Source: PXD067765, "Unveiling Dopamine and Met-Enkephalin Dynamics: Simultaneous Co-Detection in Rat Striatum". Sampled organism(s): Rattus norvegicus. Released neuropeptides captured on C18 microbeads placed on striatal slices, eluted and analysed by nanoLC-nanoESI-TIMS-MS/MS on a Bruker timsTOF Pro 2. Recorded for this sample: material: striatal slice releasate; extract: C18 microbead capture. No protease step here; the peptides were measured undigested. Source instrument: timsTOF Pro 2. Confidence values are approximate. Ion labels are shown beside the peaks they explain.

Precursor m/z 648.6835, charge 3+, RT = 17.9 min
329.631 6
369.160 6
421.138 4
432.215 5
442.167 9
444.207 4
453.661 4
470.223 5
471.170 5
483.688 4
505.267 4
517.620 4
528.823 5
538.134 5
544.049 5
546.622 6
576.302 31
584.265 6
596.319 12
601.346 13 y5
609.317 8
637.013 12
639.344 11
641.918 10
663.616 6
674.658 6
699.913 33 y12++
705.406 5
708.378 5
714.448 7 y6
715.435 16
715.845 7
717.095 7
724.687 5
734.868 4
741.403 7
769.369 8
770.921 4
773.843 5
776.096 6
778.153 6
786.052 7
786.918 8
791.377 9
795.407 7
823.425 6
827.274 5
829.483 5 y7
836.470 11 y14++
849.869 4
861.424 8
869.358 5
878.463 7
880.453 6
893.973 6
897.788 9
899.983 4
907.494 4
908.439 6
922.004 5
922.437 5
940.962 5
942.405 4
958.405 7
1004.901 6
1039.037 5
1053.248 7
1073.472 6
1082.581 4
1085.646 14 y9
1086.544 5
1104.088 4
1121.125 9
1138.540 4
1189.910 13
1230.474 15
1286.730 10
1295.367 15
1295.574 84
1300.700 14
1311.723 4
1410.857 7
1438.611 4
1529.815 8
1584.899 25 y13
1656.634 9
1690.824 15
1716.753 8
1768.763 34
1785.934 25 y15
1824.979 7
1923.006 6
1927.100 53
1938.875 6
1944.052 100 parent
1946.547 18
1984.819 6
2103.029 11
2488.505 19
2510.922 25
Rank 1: SANSWLAEKKDIAERLL
Confidence in the match: 0.90
Calculated mass: 1943.0476 Da; Explained intensity: 22%; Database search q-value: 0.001; Taxon: Rattus norvegicus; Observed mass: 1943.029 Da; Order taken from the database: S1-A2, L6-E8, A13-L17